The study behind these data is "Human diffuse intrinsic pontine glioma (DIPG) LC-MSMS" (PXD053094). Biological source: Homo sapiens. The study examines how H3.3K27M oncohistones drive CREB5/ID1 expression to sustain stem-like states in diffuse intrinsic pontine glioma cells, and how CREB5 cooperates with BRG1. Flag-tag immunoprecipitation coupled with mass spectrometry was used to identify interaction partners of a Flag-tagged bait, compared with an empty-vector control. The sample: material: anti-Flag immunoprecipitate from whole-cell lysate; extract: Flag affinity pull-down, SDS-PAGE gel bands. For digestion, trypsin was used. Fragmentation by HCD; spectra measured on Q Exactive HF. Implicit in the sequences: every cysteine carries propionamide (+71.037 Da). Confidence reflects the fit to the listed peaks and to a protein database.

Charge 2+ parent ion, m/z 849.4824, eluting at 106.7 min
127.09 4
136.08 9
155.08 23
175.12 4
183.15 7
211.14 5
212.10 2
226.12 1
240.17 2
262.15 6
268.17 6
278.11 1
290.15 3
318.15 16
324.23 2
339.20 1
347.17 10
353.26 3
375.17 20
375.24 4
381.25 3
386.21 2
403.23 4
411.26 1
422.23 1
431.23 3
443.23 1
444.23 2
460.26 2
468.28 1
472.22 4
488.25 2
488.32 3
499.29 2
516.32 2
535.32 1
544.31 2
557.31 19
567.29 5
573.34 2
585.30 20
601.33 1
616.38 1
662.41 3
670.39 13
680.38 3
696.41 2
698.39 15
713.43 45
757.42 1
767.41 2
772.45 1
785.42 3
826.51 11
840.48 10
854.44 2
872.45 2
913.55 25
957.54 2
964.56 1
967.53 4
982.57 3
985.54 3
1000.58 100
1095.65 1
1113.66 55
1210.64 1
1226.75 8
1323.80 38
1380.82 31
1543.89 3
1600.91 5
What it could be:
  PGYGPIISSLPQLLSR - near certain
Monoisotopic mass: 1696.9512 Da
Precursor mass error: -0.6 ppm
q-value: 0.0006
Source protein: Cleavage and polyadenylation specificity factor subunit 5 (NUDT21, O43809)
Position in protein: 206-221
Species: Homo sapiens
Precursor neutral mass: 1696.950 Da
Stretches of unproven order: none
Peak identities: 127.09 is a2; 136.08 is imm Y; 155.08 is b2; 175.12 is y1; 183.15 is int. PI-CO; 211.14 is int. PI; 226.12 is int. PQ; 262.15 is y2; 268.17 is int. GPI; 278.11 is int. GYG; 290.15 is a3; 318.15 is b3; 324.23 is int. PII; 339.20 is int. LPQ; 347.17 is a4; 375.17 is b4; 375.24 is y3; 381.25 is int. GPII; 411.26 is int. PIIS; 431.23 is int. YGPI; 444.23 is a5; 472.22 is b5; 488.32 is y4; 557.31 is a6; 567.29 is b6-H2O; 585.30 is b6; 616.38 is y5; 662.41 is y12^2; 670.39 is a7; 680.38 is b7-H2O; 696.41 is y6-NH3; 698.39 is b7; 713.43 is y6; 757.42 is a8; 767.41 is b8-H2O; 772.45 is y14^2; 785.42 is b8; 826.51 is y7; 840.48 is precursor-H2O^2; 854.44 is b9-H2O; 872.45 is b9; 913.55 is y8; 957.54 is a10; 967.53 is b10-H2O; 982.57 is y9-H2O; 985.54 is b10; 1000.58 is y9; 1095.65 is y10-H2O; 1113.66 is y10; 1210.64 is b12; 1226.75 is y11; 1323.80 is y12; 1380.82 is y13; 1543.89 is y14; 1600.91 is y15